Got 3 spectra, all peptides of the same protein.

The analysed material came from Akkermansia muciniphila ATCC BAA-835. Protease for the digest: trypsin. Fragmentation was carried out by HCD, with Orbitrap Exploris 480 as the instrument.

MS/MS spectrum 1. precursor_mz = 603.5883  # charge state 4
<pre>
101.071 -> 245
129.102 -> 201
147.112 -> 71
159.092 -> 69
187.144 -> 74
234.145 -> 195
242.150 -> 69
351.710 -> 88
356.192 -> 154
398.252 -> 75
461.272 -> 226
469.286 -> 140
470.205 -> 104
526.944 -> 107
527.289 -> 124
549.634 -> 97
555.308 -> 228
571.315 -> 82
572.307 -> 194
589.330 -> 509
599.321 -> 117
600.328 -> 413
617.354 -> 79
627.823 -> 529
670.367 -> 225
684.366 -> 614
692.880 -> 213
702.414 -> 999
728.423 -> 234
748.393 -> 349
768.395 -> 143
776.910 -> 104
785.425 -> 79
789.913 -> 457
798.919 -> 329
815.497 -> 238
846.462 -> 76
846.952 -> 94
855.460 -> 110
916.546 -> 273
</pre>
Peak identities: {"101.071": "imm(Q)", "129.102": "y1-18", "147.112": "y1", "159.092": "imm(W)", "234.145": "y2", "242.150": "internal QL", "351.710": "y6(2+)", "356.192": "internal LQN", "398.252": "b3", "461.272": "y4", "469.286": "b4", "470.205": "internal PGWE", "571.315": "y5-18", "572.307": "y5-17", "589.330": "y5", "600.328": "b5", "627.823": "b11(2+)", "684.366": "b12(2+)", "702.414": "y6", "728.423": "b6", "748.393": "b13(2+)", "789.913": "b14-18(2+)", "798.919": "b14(2+)", "815.497": "y7", "846.462": "b15-18(2+)", "846.952": "b15-17(2+)", "855.460": "b15(2+)", "916.546": "y8"}
Potential peptides:
1. RQLAMKPGWEGLQTLLQNISK [99%]

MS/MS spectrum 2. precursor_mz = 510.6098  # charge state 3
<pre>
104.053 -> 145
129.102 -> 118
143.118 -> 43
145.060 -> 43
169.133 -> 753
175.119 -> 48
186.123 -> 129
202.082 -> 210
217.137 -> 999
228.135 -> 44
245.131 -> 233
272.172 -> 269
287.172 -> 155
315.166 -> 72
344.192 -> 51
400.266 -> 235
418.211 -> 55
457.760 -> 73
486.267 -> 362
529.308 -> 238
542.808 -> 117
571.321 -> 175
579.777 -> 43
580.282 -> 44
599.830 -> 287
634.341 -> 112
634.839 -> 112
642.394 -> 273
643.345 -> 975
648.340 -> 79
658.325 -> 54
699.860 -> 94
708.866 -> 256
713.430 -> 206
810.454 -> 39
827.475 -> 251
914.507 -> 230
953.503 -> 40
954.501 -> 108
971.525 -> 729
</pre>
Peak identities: {"104.053": "imm(M)", "145.060": "internal SG", "175.119": "y1", "202.082": "internal SN", "217.137": "a2", "228.135": "internal GGL", "245.131": "b2", "272.172": "y2", "315.166": "internal SGGL", "400.266": "y3", "457.760": "y8(2+)", "486.267": "y9(2+)", "529.308": "y4", "542.808": "y10(2+)", "571.321": "y11(2+)", "599.830": "y12(2+)", "634.341": "y13-18(2+)", "634.839": "y13-17(2+)", "642.394": "y5", "643.345": "y13(2+)", "699.860": "y14-18(2+)", "708.866": "y14(2+)", "713.430": "y6", "810.454": "y7-17", "827.475": "y7", "914.507": "y8", "954.501": "y9-17", "971.525": "y9"}
Potential peptides:
1. IMSGGLGSNALEKPR [99%]

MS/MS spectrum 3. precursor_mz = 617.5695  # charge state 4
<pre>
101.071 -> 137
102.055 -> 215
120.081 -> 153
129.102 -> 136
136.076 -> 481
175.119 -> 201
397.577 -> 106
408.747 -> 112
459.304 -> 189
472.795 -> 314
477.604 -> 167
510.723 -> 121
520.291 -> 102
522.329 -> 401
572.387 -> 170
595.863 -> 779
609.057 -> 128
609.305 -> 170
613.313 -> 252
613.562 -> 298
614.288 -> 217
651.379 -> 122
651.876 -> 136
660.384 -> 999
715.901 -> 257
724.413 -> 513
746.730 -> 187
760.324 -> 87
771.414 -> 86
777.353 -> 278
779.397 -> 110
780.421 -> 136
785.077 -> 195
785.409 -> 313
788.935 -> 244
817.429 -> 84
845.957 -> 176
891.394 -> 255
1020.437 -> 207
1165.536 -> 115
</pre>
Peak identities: {"101.071": "imm(Q)", "102.055": "imm(E)", "120.081": "imm(F)", "136.076": "imm(Y)", "175.119": "y1", "397.577": "y9(3+)", "408.747": "y6(2+)", "472.795": "y7(2+)", "510.723": "b8(2+)", "522.329": "y8(2+)", "595.863": "y9(2+)", "613.313": "precursor-17(4+)", "613.562": "precursor-17(4+) iso1", "614.288": "b5", "651.379": "y10-18(2+)", "651.876": "y10-17(2+)", "660.384": "y10(2+)", "715.901": "y11-17(2+)", "724.413": "y11(2+)", "746.730": "y17(3+)", "760.324": "b6-17", "777.353": "b6", "780.421": "y12-17(2+)", "785.077": "y18(3+)", "785.409": "y18(3+) iso1", "788.935": "y12(2+)", "845.957": "y13(2+)", "891.394": "b7", "1020.437": "b8"}
Potential peptides:
1. NDDRLYNEQEFVKIMQLRR [99%]

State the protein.
Transcription termination factor Rho (rho, B2UR37).

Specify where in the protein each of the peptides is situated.
IMSGGLGSNALEKPR (340-354), NDDRLYNEQEFVKIMQLRR (423-441), RQLAMKPGWEGLQTLLQNISK (441-461).

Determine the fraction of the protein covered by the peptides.
The coverage comes to 54 of 474 residues, or 11%.